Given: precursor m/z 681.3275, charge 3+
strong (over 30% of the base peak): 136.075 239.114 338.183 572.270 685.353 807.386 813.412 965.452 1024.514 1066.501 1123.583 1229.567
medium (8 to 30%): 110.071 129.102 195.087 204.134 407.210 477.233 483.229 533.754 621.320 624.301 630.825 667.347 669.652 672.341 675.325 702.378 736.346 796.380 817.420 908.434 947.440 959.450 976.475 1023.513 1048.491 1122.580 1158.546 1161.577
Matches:
* KGEQEIQYTGTADC[+57.0215]WKK (very high)
Modifications: carbamidomethylation on C14 | Molecular formula: C88H136N24O30S | Precursor error: +1.6 ppm | Explained intensity: 60% | Bond coverage: 9 of 16 | Measured neutral mass: 2040.961 Da
Fragment matches: 621.320 -> y(4), 736.346 -> y(5) +D, 807.386 -> y(6) +A, 908.434 -> y(7) +T, 965.452 -> y(8) +G, 483.229 -> y(8)++, 1066.501 -> y(9) +T, 533.754 -> y(9)++, 1229.567 -> y(10) +Y, 572.270 -> b(5), 685.353 -> b(6) +I, 813.412 -> b(7) +Q, 407.210 -> b(7)++, 976.475 -> b(8) +Y, 129.102 -> y(1)-H2O, 947.440 -> y(8)-H2O, 1048.491 -> y(9)-H2O, 667.347 -> b(6)-H2O, 796.380 -> b(7)-NH3, 959.450 -> b(8)-NH3, 675.325 -> parent-H2O+++, 136.075 -> Imm-Y
Likely co-fragmented peptide: THVSQLAFSADGK/2 at m/z 680.85, with 204.134 -> y(2), 239.114 -> b(2), 338.183 -> b(3), 477.233 -> y(5), 624.301 -> y(6), 1023.513 -> y(10), 1122.580 -> y(11)

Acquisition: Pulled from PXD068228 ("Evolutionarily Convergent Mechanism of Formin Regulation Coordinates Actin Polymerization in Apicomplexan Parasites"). The biological source of the sample is Toxoplasma gondii ME49. Recorded for this sample: strain: ME49; extract: in-gel tryptic digest. Digestion of the proteins employed trypsin. The experiment used Orbitrap Eclipse as its mass spectrometer.